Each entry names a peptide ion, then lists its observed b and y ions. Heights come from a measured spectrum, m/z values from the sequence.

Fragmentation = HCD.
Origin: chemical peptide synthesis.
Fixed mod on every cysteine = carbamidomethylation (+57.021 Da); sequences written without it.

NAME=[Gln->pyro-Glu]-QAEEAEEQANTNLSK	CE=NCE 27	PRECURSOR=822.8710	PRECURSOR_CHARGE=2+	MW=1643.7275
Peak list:
1411.597  10.0 "b(13)+"
1204.580  39.0 "y(11)+"
1184.470  6.0 "b(11)+"
1133.543  76.0 "y(10)+"
1004.501  97.0 "y(9)+"
969.380  17.0 "b(9)+"
875.458  56.0 "y(8)+"
770.284  13.0 "b(7)+"
747.400  70.0 "y(7)+"
676.362  52.0 "y(6)+"
667.315  6.0 "y(12)++"
641.241  34.0 "b(6)+"
602.794  4.0 "y(11)++"
562.320  26.0 "y(5)+"
512.199  80.0 "b(5)+"
461.272  24.0 "y(4)+"
441.162  100.0 "b(4)+"
347.229  20.0 "y(3)+"
312.119  79.0 "b(3)+"
234.145  52.0 "y(2)+"
183.076  16.0 "b(2)+"
147.113  12.0 "y(1)+"

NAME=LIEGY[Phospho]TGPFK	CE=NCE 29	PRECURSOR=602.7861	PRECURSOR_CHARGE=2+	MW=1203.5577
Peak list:
1091.481  15.0 "y(9)+"
978.397  100.0 "y(8)+"
849.354  65.0 "y(7)+"
792.333  7.0 "y(6)+"
549.303  11.0 "y(5)+"
546.244  11.0 "y(9)++"
489.702  4.0 "y(8)++"
448.255  13.0 "y(4)+"
391.234  9.0 "y(3)+"
356.218  6.0 "b(3)+"
294.181  2.0 "y(2)+"
227.175  46.0 "b(2)+"
147.113  6.0 "y(1)+"

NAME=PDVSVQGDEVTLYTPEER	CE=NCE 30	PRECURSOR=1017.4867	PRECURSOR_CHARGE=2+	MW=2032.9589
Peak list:
1722.818  20.0 "y(15)+"
1635.786  19.0 "y(14)+"
1536.718  65.0 "y(13)+"
1504.717  2.0 "b(14)+"
1408.659  100.0 "y(12)+"
1403.669  7.0 "b(13)+"
1351.638  17.0 "y(11)+"
1240.606  4.0 "b(12)+"
1236.611  32.0 "y(10)+"
1127.521  8.0 "b(11)+"
1107.568  29.0 "y(9)+"
1026.474  14.0 "b(10)+"
1008.500  100.0 "y(8)+"
927.405  14.0 "b(9)+"
907.452  33.0 "y(7)+"
798.363  18.0 "b(8)+"
794.368  61.0 "y(6)+"
768.862  3.0 "y(13)++"
683.336  3.0 "b(7)+"
631.305  72.0 "y(5)+"
626.314  26.0 "b(6)+"
530.257  96.0 "y(4)+"
498.256  17.0 "b(5)+"
399.187  39.0 "b(4)+"
312.155  66.0 "b(3)+"
304.162  18.0 "y(2)+"
213.087  70.0 "b(2)+"
175.119  11.0 "y(1)+"

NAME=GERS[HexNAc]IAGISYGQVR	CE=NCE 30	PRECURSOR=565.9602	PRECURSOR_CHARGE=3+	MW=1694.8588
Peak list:
1074.543  3.0 "b(9)+"
1063.589  10.0 "y(10)+"
987.511  11.0 "b(8)+"
950.505  17.0 "y(9)+"
879.468  23.0 "y(8)+"
874.427  11.0 "b(7)+"
822.447  8.0 "y(7)+"
817.405  6.0 "b(6)+"
709.363  100.0 "y(6)+"
677.354  2.0 "y(11)++"
622.331  43.0 "y(5)+"
537.775  2.0 "b(9)++"
459.267  62.0 "y(4)+"
402.246  3.0 "y(3)+"
355.185  3.0 "y(6)++"
343.172  8.0 "b(3)+"
311.669  3.0 "y(5)++"
274.187  3.0 "y(2)+"
175.119  17.0 "y(1)+"

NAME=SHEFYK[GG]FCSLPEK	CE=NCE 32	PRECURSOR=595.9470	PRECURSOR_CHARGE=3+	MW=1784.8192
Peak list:
1122.561  5.0 "y(8)+"
906.410  10.0 "b(6)+"
880.423  44.0 "y(7)+"
733.355  50.0 "y(6)+"
664.273  34.0 "b(5)+"
643.316  3.0 "y(9)++"
573.324  23.0 "y(5)+"
561.784  6.0 "y(8)++"
527.243  2.0 "b(7)++"
501.209  33.0 "b(4)+"
486.292  12.0 "y(4)+"
453.709  4.0 "b(6)++"
440.715  2.0 "y(7)++"
373.208  100.0 "y(3)+"
367.181  3.0 "y(6)++"
354.141  41.0 "b(3)+"
276.155  9.0 "y(2)+"
225.098  54.0 "b(2)+"
147.113  29.0 "y(1)+"

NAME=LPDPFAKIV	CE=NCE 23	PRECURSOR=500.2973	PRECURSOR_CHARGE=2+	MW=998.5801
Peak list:
886.503  13.0 "y(8)+"
882.508  7.0 "b(8)+"
789.451  22.0 "y(7)+"
769.424  31.0 "b(7)+"
674.424  39.0 "y(6)+"
641.329  7.0 "b(6)+"
577.371  3.0 "y(5)+"
570.292  2.0 "b(5)+"
443.755  100.0 "y(8)++"
441.758  40.0 "b(8)++"
430.302  2.0 "y(4)+"
395.229  11.0 "y(7)++"
385.216  10.0 "b(7)++"
359.265  4.0 "y(3)+"
337.715  6.0 "y(6)++"
326.171  28.0 "b(3)+"
231.170  14.0 "y(2)+"
211.144  13.0 "b(2)+"
118.086  7.0 "y(1)+"

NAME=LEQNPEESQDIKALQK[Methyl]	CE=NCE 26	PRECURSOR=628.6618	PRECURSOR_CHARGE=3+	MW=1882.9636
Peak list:
1044.605  2.0 "y(9)+"
885.947  15.0 "y(15)++"
829.514  1.0 "y(7)+"
821.426  53.0 "y(14)++"
757.396  45.0 "y(13)++"
714.487  2.0 "y(6)+"
700.375  100.0 "y(12)++"
651.849  5.0 "y(11)++"
601.403  1.0 "y(5)+"
587.327  4.0 "y(10)++"
522.806  5.0 "y(9)++"
485.235  10.0 "b(4)+"
371.193  10.0 "b(3)+"
357.747  6.0 "y(6)++"
243.134  24.0 "b(2)+"

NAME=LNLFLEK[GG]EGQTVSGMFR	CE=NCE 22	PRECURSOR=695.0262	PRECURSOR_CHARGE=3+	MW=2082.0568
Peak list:
1286.674  5.0 "b(10)+"
1158.615  3.0 "b(9)+"
1111.520  6.0 "y(10)+"
1101.594  4.0 "b(8)+"
985.494  14.0 "y(16)++"
982.477  14.0 "y(9)+"
972.551  5.0 "b(7)+"
928.472  97.0 "y(15)++"
925.456  4.0 "y(8)+"
871.930  100.0 "y(14)++"
798.396  74.0 "y(13)++"
797.397  30.0 "y(7)+"
787.415  7.0 "b(13)++"
743.899  5.0 "b(12)++"
741.854  40.0 "y(12)++"
730.413  18.0 "b(6)+"
696.350  30.0 "y(6)+"
677.333  33.0 "y(11)++"
643.841  8.0 "b(10)++"
601.371  12.0 "b(5)+"
597.281  80.0 "y(5)+"
556.264  3.0 "y(10)++"
510.249  22.0 "y(4)+"
491.742  2.0 "y(9)++"
488.287  18.0 "b(4)+"
463.232  6.0 "y(8)++"
453.228  3.0 "y(3)+"
341.218  34.0 "b(3)+"
322.187  5.0 "y(2)+"
228.134  80.0 "b(2)+"
175.119  4.0 "y(1)+"